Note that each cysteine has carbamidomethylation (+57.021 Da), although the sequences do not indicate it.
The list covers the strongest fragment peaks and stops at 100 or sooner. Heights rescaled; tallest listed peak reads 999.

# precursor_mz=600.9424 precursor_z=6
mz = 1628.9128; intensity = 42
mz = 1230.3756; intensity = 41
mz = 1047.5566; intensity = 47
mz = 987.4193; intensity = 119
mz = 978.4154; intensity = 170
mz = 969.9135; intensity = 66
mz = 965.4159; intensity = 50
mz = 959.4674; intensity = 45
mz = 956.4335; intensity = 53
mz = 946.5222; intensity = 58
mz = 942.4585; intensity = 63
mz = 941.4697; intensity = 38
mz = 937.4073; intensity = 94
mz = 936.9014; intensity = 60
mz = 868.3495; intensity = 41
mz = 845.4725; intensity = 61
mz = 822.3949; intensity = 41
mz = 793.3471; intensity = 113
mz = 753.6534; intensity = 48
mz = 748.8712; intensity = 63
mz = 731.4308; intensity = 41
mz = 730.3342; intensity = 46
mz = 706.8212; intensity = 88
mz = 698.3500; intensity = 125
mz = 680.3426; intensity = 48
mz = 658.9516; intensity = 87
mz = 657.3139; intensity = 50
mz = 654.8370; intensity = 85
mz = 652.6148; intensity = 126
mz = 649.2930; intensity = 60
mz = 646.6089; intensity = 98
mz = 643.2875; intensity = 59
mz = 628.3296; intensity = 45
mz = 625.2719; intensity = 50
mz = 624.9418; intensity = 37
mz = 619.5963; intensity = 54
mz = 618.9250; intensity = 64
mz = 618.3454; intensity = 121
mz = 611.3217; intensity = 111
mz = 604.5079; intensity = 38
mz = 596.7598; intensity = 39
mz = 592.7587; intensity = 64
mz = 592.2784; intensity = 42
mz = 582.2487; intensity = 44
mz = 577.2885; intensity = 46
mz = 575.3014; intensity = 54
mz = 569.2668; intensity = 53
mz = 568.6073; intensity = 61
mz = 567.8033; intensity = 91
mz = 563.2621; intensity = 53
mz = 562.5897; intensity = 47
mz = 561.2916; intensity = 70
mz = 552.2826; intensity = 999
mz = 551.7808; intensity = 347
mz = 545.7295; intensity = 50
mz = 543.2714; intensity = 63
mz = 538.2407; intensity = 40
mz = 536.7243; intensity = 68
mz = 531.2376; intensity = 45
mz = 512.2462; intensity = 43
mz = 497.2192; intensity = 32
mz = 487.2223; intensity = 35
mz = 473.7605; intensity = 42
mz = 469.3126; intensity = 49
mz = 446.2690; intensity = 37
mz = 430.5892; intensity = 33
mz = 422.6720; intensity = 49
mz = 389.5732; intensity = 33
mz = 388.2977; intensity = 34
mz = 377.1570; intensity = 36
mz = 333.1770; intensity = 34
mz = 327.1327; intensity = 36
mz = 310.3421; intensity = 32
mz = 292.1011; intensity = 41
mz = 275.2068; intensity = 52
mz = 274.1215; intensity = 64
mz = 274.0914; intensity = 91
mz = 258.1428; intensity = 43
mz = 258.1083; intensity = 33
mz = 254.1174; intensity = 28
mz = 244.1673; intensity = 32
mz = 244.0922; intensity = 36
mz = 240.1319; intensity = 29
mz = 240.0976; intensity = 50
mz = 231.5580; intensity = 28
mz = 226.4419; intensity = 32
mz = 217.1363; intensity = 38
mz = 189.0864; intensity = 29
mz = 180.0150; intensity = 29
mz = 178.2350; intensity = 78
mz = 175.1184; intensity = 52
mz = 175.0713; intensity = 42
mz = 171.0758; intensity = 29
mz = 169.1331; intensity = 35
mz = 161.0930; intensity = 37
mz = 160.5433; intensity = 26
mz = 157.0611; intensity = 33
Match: EQHQHSDLDSNQTHSAGTMTSSSSTTNIDDLKK [99%]
Theoretical neutral mass: 3599.6030 Da
Mass error: +2.1 ppm
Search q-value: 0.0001
Neutral mass: 3599.611 Da
Stretches of unproven order: E1-Q2, H3-D9, S10-S15, A16-G17
Peak annotations:
275.2068  y2+
388.2977  y3+
618.3454  y5+
731.4308  y6+
845.4725  y7+
946.5222  y8+
473.7605  y8++
1047.5566  y9+
567.8033  y10++
611.3217  y11++
654.8370  y12++
698.3500  y13++
748.8712  y14++
543.2714  y15+++
258.1083  b2+
545.7295  b9++
582.2487  b15+++
936.9014  b17++
624.9418  b17+++
987.4193  b18++
240.0976  b2-H2O+
377.1570  b3-H2O+
422.6720  b7-H2O++
536.7243  b9-H2O++
978.4154  b18-H2O++
625.2719  b17+++ isotope
937.4073  b17++ isotope

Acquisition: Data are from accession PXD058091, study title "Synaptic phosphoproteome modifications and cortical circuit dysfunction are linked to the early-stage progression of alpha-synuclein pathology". Species: Mus musculus. Experimental condition: strain: C57; material: sensorimotor cortex homogenate; treatment: alpha-synuclein preformed fibrils; time: 3 months post-injection; extract: phosphopeptide enrichment (PolyMAC). Proteins were digested with trypsin. Precursors were fragmented using HCD; instrument: Orbitrap Fusion Lumos.